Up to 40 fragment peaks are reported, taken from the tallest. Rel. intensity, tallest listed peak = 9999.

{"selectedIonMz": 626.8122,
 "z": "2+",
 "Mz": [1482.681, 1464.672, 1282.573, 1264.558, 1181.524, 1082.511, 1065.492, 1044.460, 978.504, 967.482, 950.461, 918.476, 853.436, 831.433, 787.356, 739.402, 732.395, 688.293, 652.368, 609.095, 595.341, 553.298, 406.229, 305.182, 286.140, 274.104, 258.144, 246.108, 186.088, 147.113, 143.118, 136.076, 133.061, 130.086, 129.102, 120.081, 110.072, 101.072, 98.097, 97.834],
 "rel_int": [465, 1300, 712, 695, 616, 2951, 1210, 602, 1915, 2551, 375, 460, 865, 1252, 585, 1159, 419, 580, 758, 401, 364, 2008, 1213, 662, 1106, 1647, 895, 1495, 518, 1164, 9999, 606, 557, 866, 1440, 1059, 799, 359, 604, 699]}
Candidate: [Carbamidomethyl]-LDNNSVFTGTK
Est. probability: 80%
Other contenders: something else, probability 20%
Neutral mass: 1251.610 Da
Labelled peaks: [(147.113, "y1"), (305.182, "y3"), (406.229, "y4"), (553.298, "y5"), (652.368, "y6"), (739.402, "y7"), (853.436, "y8"), (967.482, "y9"), (1082.511, "y10"), (286.140, "b2"), (129.102, "y1-H2O"), (130.086, "y1-NH3"), (950.461, "y9-NH3"), (1065.492, "y10-NH3"), (143.118, "a1"), (258.144, "a2"), (120.081, "imm(F)")]

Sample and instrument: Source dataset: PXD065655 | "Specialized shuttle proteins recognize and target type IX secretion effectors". Organism: Flavobacterium johnsoniae. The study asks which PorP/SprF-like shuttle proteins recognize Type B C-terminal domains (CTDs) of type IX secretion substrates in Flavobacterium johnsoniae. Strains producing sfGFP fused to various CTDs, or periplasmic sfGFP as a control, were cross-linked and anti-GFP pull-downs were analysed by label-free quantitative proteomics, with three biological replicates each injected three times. The sample: strain: CJ1827 (streptomycin-resistant derivative of ATCC 17061); material: cell lysate; medium: Casitone Yeast Extract (CYE); extract: anti-GFP co-immunoprecipitation after DSSO cross-linking. The proteins underwent trypsin digestion. The spectra were recorded on Q Exactive Plus. The software merged each recognised isotope cluster into one peak at charge 1.